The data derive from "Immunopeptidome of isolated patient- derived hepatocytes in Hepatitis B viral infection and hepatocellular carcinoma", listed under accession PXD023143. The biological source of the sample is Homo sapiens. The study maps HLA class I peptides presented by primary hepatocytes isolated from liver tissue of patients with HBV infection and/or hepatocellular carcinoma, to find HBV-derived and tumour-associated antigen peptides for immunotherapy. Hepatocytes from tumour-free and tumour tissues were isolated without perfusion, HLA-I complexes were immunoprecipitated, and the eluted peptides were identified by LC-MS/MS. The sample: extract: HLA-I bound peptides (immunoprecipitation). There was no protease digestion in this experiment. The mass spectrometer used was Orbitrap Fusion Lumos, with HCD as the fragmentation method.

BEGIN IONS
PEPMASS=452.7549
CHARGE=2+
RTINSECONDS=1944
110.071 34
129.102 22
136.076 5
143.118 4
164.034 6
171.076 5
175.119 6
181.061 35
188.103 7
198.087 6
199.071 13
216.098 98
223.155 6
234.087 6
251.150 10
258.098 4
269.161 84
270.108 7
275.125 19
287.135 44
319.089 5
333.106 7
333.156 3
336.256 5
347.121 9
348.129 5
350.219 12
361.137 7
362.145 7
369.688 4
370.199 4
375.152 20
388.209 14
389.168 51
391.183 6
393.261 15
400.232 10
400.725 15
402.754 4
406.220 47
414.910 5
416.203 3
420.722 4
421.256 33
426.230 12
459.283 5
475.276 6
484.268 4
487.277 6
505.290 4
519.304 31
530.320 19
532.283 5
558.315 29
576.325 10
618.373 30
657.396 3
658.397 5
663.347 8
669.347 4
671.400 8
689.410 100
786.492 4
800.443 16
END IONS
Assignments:
110.07,immonium H
188.10,a2
198.09,b2-H2O
199.07,b2-NH3
216.10,b2
251.15,y2-H2O
269.16,y2
270.11,b3-NH3
275.13,int HH
287.14,b3
350.22,int VLH
388.21,y3-H2O
400.73,y7-NH3 2+
406.22,y3
421.26,int AVLH
487.28,int VLHH
519.30,y4
618.37,y5
689.41,y6
800.44,y7-NH3
Leading candidate: SQAVLHHI
Confidence: very strong
Molecular formula: C40H65N13O11 | Mass error: +2.9 ppm | Explained intensity: 61% | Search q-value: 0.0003 | Organism: Homo sapiens | Measured neutral mass: 903.495 Da | Residues the ladder does not order: S1-Q2, H7-I8